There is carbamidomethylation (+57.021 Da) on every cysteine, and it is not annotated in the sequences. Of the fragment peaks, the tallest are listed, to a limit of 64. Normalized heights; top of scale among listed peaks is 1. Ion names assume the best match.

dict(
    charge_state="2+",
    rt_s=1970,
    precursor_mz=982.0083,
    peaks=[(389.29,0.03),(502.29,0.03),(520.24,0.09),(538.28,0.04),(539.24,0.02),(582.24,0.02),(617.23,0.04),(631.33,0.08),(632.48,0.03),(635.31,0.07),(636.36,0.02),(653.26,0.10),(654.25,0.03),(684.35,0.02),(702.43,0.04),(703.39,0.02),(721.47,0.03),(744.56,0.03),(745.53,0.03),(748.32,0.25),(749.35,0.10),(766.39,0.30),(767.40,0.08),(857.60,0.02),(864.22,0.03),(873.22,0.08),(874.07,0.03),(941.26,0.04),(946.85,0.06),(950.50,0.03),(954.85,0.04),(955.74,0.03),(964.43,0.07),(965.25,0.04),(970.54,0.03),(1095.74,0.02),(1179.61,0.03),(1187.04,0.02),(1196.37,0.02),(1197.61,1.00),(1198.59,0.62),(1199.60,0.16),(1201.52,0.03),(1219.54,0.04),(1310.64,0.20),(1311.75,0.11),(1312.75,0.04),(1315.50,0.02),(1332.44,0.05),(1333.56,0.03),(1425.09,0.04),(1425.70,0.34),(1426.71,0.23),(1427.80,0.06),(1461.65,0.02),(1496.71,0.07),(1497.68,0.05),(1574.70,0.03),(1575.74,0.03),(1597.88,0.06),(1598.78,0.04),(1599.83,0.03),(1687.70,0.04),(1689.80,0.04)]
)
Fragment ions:
y_3 389.29
y_4 502.29
b_5-H2O 520.24
b_5 538.28
y_5 631.33
y_5 isotope 632.48
b_6-H2O 635.31
b_6-H2O isotope 636.36
b_6 653.26
b_6 isotope 654.25
y_6 744.56
b_7-H2O 748.32
b_7-H2O isotope 749.35
b_7 766.39
b_7 isotope 767.40
y_7 857.60
y_10-H2O 1179.61
y_10 1197.61
y_10 isotope 1198.59
b_11-H2O 1201.52
b_11 1219.54
y_11 1310.64
y_11 isotope 1311.75
b_12-NH3 1315.50
b_12 1332.44
b_12 isotope 1333.56
y_12 1425.70
y_12 isotope 1426.71
b_13 1461.65
y_13 1496.71
y_13 isotope 1497.68
b_14 1574.70
b_14 isotope 1575.74
y_14 1597.88
y_14 isotope 1598.78
b_15 1687.70
Possible peptides:
1) AFM(+15.99)TADLPNELIELLEK [0.80]
2) SFMTADLPNELIELLEK [0.05]
Measured neutral mass: 1962.002 Da

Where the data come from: The sample was sourced from Xenopus laevis. The sample: material: oocytes; extract: glutathione pull-down, in-gel tryptic digest. The enzyme used for digestion was trypsin. MS/MS acquired on LTQ Orbitrap Velos. Low-resolution MS/MS; allow 0.5 m/z on fragment masses.